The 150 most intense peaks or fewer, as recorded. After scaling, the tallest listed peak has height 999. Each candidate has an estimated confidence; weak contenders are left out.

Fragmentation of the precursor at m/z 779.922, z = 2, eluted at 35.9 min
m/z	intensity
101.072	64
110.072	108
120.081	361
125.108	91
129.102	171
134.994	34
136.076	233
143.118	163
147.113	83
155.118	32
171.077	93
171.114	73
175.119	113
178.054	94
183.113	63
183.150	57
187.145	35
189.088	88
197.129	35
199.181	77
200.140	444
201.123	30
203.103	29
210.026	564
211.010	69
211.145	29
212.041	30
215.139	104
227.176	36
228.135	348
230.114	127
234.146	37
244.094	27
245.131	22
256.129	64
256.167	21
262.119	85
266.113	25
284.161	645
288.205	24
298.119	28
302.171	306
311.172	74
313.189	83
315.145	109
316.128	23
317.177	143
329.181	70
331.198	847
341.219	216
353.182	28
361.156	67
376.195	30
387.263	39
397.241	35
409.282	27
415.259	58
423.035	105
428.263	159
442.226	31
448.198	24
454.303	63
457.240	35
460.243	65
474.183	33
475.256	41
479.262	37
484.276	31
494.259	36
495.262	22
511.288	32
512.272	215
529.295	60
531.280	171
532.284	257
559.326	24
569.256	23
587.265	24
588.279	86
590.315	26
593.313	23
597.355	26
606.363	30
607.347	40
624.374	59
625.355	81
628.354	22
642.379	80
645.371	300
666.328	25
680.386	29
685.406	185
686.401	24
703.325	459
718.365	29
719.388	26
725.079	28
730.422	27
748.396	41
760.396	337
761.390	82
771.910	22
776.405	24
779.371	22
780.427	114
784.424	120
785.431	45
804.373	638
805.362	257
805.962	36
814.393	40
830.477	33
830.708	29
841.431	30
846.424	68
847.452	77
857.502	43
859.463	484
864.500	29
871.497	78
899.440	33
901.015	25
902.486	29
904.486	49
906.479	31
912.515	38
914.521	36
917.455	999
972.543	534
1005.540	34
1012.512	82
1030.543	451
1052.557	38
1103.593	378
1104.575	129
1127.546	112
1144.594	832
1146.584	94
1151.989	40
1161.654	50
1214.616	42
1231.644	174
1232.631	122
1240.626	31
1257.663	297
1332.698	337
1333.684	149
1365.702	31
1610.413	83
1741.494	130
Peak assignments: y1 +K (147.113); y2 +S (234.146); y3 +P (331.198); y4 +E (460.243); y5 +A (531.280); y7 +GD (703.325); y8 +T (804.373); y9 +L (917.455); y10 +L (1030.543); y11 +N (1144.594); y12 +L (1257.663); b2 +ST (189.088); b3 +L (302.171); b4 +L (415.259); b5 +N (529.295); b6 +L (642.379); y1-H2O (129.102); y3-H2O (313.189); y4-H2O (442.226); y9-H2O (899.440); y10-H2O (1012.512); y11-NH3 (1127.546); y12-NH3 (1240.626); b2-H2O (171.077); b3-H2O (284.161); b4-H2O (397.241); b5-H2O (511.288); b5-NH3 (512.272); b6-H2O (624.374); b6-NH3 (625.355); a4 (387.263); int TL-CO (187.145); int TL-H2O (197.129); int LL-CO (199.181); int LN-CO (200.140); int TL (215.139); int LL (227.176); int LN (228.135); int GDA (244.094); int LLN (341.219); int LLNL (454.303)
Best candidate: STLLNLLTGDAEPSK
Conf.: 0.99
Mods: none; Share of listed intensity explained: 47%; Protein: ABC transporter, ATPbinding domain containing protein (ACA1_037080, L8H021); Position in protein: 520-534; Taxon: Acanthamoeba castellanii; Measured neutral mass: 1557.829 Da

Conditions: The analysed material came from Acanthamoeba castellanii str. Neff. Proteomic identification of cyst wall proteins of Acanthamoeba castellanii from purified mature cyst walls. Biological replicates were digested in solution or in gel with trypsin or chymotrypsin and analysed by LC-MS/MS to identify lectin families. Sample details: strain: Neff; material: purified mature cyst walls. Proteins were proteolysed with trypsin.